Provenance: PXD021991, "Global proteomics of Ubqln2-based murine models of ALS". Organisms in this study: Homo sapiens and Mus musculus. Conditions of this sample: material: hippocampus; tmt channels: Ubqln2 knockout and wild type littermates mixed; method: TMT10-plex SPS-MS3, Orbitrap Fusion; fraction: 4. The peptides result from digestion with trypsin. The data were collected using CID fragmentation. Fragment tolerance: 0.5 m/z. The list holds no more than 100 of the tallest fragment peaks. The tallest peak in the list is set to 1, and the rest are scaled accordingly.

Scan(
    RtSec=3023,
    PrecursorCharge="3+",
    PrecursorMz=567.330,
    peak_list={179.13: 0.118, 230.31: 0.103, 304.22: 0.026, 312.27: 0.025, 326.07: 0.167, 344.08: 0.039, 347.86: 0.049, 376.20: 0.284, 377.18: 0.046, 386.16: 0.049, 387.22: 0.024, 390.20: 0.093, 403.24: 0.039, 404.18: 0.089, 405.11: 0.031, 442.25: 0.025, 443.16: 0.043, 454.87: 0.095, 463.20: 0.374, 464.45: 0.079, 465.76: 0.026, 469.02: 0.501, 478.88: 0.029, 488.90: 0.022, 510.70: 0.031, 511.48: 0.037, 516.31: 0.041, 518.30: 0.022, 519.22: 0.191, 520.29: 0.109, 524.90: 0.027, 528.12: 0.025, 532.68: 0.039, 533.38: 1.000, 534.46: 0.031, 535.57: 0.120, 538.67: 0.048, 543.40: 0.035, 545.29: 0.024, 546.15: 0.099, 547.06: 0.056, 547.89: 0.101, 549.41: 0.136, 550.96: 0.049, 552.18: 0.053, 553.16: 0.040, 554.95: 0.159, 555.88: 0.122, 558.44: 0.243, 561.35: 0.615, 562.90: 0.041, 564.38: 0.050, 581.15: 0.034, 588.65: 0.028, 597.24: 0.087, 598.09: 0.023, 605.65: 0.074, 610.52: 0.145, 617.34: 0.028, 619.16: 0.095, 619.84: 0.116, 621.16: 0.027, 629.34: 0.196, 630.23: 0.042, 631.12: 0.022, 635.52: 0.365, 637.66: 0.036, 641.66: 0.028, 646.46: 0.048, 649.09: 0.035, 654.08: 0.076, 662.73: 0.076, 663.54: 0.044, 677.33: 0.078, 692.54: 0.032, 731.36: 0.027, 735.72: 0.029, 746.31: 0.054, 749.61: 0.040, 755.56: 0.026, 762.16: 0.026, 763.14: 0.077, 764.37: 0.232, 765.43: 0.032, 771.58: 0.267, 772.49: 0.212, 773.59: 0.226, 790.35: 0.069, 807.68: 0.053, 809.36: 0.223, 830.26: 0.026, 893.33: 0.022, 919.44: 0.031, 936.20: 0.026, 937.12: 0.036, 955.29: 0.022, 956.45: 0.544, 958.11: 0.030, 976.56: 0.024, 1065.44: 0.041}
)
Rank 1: (tmt)-RGPPGLEEATSK(tmt) [confident]
Modifications: a TMT 6/10/11-plex tag on the N-terminus and a TMT 6/10/11-plex tag on K12; Explained intensity: 42%; Backbone bonds with an ion: 8 of 11; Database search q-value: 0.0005; Observed mass: 1698.968 Da; Order not fixed by the main ion series: P3-L6
What each peak is:
* 376.20 = y1
* 463.20 = y2
* 564.38 = y3
* 635.52 = y4
* 764.37 = y5
* 893.33 = y6
* 629.34 = y10++
* 386.16 = b1
* 443.16 = b2
* 404.18 = b6++
* 469.02 = b7++
* 1065.44 = b8
* 533.38 = b8++
* 619.84 = b10++
* 610.52 = b10-H2O++
* 561.35 = prec-H2O+++
* 377.18 = y1 isotope
* 765.43 = y5 isotope